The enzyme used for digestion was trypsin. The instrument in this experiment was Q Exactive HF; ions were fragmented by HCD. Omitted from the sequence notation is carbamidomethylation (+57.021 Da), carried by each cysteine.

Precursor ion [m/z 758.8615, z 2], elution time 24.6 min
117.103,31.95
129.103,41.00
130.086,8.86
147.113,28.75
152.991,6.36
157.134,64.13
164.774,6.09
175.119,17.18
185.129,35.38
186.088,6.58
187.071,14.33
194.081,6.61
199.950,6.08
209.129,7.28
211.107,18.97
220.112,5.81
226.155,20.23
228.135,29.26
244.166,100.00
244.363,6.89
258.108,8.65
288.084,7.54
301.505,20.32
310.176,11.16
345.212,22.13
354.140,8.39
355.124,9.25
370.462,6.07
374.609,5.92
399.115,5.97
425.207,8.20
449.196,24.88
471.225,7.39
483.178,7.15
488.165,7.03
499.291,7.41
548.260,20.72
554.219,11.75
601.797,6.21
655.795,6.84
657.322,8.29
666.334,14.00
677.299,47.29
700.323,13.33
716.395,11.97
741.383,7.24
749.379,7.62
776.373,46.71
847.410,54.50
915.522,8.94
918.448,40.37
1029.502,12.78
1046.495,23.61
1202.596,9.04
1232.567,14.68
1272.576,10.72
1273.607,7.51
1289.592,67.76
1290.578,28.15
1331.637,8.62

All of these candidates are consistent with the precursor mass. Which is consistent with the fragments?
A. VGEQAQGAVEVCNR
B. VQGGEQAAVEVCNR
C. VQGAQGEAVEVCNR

B fits best.

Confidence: secure
Peaks accounted for:
y12	1289.592
y7	847.410
y5	677.299
y6	776.373
y8	918.448
b2	228.135
y3	449.196
y9	1046.495
y4	548.260
b2-NH3	211.107
y1	175.119
y11	1232.567
y13-H2O^2+	700.323
y12-NH3	1272.576
b5	471.225